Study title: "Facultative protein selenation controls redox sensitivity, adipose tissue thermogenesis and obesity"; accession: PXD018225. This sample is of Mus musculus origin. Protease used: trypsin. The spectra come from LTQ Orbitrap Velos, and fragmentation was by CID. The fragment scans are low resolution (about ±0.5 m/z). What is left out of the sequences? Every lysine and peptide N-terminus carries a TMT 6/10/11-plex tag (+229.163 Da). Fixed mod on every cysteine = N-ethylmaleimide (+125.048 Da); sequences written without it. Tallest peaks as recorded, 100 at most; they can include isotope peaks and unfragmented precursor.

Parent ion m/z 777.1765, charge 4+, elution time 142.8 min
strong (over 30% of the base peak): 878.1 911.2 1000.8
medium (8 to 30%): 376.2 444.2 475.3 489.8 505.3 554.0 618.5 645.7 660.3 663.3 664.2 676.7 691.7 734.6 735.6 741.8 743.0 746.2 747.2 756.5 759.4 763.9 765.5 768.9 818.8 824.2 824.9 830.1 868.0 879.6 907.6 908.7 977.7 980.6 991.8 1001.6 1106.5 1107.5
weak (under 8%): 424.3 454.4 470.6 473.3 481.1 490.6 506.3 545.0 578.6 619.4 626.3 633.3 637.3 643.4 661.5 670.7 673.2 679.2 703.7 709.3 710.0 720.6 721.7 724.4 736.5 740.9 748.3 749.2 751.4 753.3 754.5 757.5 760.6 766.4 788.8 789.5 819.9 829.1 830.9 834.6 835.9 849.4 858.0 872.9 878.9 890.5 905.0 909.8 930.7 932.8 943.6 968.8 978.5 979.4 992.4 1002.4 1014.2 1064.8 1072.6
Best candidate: SGTSTPFAQPSPAAPGMLVVTNFLEK
Confidence: 99%
Calculated mass: 3104.6622 Da
Bond coverage: 12 of 25
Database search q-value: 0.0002
Identified fragments: 1000.8 -> y17++ | 376.2 -> y1 | 1106.5 -> b9 | 505.3 -> y2 | 908.7 -> y15++ | 663.3 -> b5 | 879.6 -> y5 | 618.5 -> y3 | 475.3 -> b3 | 1107.5 -> b9 13C | 765.5 -> y4 | 824.9 -> y13++ | 756.5 -> b14-H2O++ | 907.6 -> b7 | 664.2 -> b5 13C | 980.6 -> y6 | 766.4 -> y4 13C | 619.4 -> y3 13C | 506.3 -> y2 13C